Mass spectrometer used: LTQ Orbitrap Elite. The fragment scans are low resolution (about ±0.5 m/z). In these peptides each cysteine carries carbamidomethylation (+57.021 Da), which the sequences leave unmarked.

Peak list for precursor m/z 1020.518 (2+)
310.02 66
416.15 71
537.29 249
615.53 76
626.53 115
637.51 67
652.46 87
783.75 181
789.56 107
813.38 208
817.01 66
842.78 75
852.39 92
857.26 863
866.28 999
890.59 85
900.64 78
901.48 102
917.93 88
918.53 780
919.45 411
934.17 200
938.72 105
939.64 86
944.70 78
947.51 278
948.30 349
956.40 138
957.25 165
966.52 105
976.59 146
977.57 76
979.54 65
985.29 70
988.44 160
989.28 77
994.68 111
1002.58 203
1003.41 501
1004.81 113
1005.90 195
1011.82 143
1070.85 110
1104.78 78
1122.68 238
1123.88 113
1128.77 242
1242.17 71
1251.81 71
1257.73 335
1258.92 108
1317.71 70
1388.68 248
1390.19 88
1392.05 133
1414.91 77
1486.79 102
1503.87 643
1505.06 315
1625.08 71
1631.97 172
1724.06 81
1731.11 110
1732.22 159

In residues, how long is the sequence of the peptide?
A total of 16 residues.

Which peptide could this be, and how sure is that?
CRVPIYEPLEMDKVYK (99%)

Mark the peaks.
310.02 [y2 +YK], 537.29 [y4 +KV], 652.46 [y5 +D], 1122.68 [y9], 1251.81 [y10 +E], 1414.91 [y11 +Y], 1625.08 [y13 +PI], 813.38 [y13^2], 1724.06 [y14 +V], 416.15 [b3 +CRV], 626.53 [b5 +PI], 789.56 [b6 +Y], 918.53 [b7 +E], 1128.77 [b9 +PL], 1257.73 [b10 +E], 1388.68 [b11 +M], 1503.87 [b12 +D], 1631.97 [b13 +K], 1731.11 [b14 +V], 866.28 [b14^2], 947.51 [b15^2 +Y], 1104.78 [y9-18], 900.64 [b7-18], 901.48 [b7-17], 1486.79 [b12-17], 857.26 [b14-18^2], 890.59 [a7], 1011.82 [p-18^2], 919.45 [b7 isotope], 1258.92 [b10 isotope], 1505.06 [b12 isotope]

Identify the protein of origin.
5'-nucleotidase (Nt5e, Q61503), residues 481 to 496.

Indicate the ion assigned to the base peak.
For m/z 866.28, the assignment is b14^2: the first 14 residues (CRVPIYEPLEMDKV), charge 2+.